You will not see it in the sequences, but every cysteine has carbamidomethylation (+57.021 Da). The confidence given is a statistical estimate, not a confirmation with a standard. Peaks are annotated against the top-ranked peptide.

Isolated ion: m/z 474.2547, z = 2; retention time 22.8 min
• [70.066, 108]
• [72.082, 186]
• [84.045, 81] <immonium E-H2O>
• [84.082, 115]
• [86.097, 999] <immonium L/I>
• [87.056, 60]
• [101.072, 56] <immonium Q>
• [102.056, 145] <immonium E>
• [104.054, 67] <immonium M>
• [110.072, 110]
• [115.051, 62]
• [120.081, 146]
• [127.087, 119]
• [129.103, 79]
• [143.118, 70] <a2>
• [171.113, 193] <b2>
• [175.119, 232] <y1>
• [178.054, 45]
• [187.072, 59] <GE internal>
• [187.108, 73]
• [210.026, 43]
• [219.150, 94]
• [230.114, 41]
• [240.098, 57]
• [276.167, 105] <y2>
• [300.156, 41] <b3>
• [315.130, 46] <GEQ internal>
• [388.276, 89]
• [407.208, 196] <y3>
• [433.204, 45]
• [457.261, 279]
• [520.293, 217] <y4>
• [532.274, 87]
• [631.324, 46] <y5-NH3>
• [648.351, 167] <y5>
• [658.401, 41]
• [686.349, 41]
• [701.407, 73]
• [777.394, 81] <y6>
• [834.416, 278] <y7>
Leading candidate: LGEQLMTR
Probability correct: 99%
Error: +4.5 ppm | Matched intensity: 61% | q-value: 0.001 | From protein: Uncharacterized protein (NITINOP_0252, A0A0S4KLB8) | Protein positions: 24-31

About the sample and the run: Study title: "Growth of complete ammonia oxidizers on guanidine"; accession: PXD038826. Sample source (organism): Candidatus Nitrospira inopinata. Protein digestion was performed with trypsin. Mass spectrometer Q Exactive HF, fragmentation HCD.